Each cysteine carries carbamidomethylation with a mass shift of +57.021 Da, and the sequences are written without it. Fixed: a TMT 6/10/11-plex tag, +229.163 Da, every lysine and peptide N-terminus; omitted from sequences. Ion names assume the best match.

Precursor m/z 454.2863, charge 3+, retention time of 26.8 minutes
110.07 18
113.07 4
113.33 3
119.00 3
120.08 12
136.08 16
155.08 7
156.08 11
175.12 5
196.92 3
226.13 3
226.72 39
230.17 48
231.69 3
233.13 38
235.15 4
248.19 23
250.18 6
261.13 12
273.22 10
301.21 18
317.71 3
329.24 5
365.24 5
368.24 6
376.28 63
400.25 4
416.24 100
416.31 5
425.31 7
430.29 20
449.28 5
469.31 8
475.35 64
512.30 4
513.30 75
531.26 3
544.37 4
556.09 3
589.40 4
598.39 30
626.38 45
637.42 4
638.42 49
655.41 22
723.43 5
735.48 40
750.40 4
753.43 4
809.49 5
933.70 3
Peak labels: 416.24 b2; 513.30 b3; 475.35 y2; 376.28 y1; 638.42 y3; 230.17 whole tag; 626.38 b4; 735.48 y4; 233.13 int. PY-CO; 598.39 a4; 301.21 b1; 136.08 immonium Y; 261.13 int. PY; 273.22 a1; 368.24 y4 2+; 723.43 b5
Likeliest peptide: ADPLPYVK
Confidence: 99%
Lower-ranked matches: none close
Modified residues: only the fixed ones
Molecular formula: C59[13C]8H107N11[15N]2O16
Precursor mass error: +14.9 ppm
Cleavages seen: 7 of 7
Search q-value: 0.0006
Neutral mass: 1359.837 Da
Residues whose order the peaks leave open: none

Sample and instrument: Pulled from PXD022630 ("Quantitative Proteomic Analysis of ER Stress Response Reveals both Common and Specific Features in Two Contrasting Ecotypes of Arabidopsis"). This sample is of Arabidopsis thaliana origin. Sample details: material: whole seedlings. Cleavage enzyme: trypsin. The peptide ions were fragmented by HCD; the mass spectrometer was Q Exactive.